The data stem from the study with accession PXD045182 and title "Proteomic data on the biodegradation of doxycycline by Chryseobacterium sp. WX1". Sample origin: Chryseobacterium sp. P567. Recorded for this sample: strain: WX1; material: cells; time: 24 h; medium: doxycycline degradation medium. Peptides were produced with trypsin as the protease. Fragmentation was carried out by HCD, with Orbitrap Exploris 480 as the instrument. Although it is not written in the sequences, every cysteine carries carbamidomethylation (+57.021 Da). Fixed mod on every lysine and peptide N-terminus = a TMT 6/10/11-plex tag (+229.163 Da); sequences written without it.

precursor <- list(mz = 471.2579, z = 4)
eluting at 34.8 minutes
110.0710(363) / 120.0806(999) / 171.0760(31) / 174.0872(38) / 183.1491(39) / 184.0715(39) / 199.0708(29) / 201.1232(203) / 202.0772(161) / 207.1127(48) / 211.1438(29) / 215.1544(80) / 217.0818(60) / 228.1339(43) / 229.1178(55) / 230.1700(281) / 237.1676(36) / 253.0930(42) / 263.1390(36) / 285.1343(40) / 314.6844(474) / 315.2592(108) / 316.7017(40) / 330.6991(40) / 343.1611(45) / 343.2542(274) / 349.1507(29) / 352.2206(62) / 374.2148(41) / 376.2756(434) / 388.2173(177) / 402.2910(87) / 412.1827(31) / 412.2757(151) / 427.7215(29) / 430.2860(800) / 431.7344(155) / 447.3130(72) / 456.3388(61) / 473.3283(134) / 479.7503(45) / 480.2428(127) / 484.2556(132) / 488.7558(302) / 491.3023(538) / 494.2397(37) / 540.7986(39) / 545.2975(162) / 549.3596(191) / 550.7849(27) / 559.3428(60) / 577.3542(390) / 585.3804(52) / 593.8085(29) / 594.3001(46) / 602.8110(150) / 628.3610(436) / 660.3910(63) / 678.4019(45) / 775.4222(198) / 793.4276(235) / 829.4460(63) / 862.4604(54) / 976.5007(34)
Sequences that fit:
1) LSFTDINSFHDK, 99%
Calculated monoisotopic mass: 1881.0038 Da
From protein: Insulinase family protein (EU348_21315, A0A411DTD9)
Position in protein: 928-939
Order not fixed by the main ion series: none
Identified fragments: immonium H = 110.07 | immonium F = 120.08 | TD-H2O internal = 199.07 | DI-CO internal = 201.12 | TD internal = 217.08 | IN internal = 228.13 | DI internal = 229.12 | tag ion = 230.17 | HD internal = 253.09 | FH internal = 285.13 | y_3^2 = 314.68 | a_1 = 315.26 | DIN internal = 343.16 | b_1 = 343.25 | NSF internal = 349.15 | y_1 = 376.28 | y_4^2 = 388.22 | a_2 = 402.29 | b_2-H2O = 412.28 | b_2 = 430.29 | y_5^2 = 431.73 | y_6-H2O^2 = 479.75 | y_6-NH3^2 = 480.24 | y_6^2 = 488.76 | y_2 = 491.30 | y_7^2 = 545.30 | a_3 = 549.36 | b_3-H2O = 559.34 | b_3 = 577.35 | y_8-H2O^2 = 593.81 | y_8-NH3^2 = 594.30 | y_8^2 = 602.81 | y_3 = 628.36 | b_4-H2O = 660.39 | b_4 = 678.40 | y_4 = 775.42 | b_5 = 793.43 | y_5 = 862.46 | y_6 = 976.50